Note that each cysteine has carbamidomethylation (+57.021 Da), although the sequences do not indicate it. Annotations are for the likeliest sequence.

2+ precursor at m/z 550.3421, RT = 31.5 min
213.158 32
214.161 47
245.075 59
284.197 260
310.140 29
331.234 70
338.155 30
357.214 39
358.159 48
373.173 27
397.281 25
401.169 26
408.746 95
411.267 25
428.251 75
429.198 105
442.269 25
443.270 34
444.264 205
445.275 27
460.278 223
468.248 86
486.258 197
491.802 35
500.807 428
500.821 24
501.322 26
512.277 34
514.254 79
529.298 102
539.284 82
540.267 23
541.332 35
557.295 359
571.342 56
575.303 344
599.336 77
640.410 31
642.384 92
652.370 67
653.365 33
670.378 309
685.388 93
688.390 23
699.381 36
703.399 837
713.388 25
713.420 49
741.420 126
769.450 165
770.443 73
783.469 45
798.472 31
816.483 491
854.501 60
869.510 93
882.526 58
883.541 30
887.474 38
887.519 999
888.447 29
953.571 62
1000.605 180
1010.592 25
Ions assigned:
m/z 331.234: y3
m/z 460.278: y4
m/z 575.303: y5
m/z 703.399: y6
m/z 816.483: y7
m/z 408.746: y7²⁺
m/z 887.519: y8
m/z 444.264: y8²⁺
m/z 1000.605: y9
m/z 500.807: y9²⁺
m/z 213.158: b2
m/z 284.197: b3
m/z 397.281: b4
m/z 640.410: b6
m/z 769.450: b7
m/z 882.526: b8
m/z 953.571: b9
m/z 442.269: y4-H2O
m/z 557.295: y5-H2O
m/z 685.388: y6-H2O
m/z 798.472: y7-H2O
m/z 869.510: y8-H2O
m/z 491.802: y9-H2O²⁺
m/z 541.332: precursor-H2O²⁺
m/z 245.075: int. DE
m/z 357.214: int. IKD
m/z 358.159: int. DEL
m/z 373.173: int. KDE
m/z 428.251: int. AIKD
m/z 429.198: int. DELA
m/z 486.258: int. IKDE
Possible peptides:
1. VLAIKDELAK: secure, 99%
Modified residues: none; Theoretical neutral mass: 1098.6649 Da; Mass error: +4.3 ppm; Explained intensity: 75%; Precursor neutral mass: 1098.670 Da

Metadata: This sample is of Adineta vaga origin. Experimental condition: material: whole animal soluble protein extract. Protease used: trypsin. The instrument in this experiment was timsTOF Pro.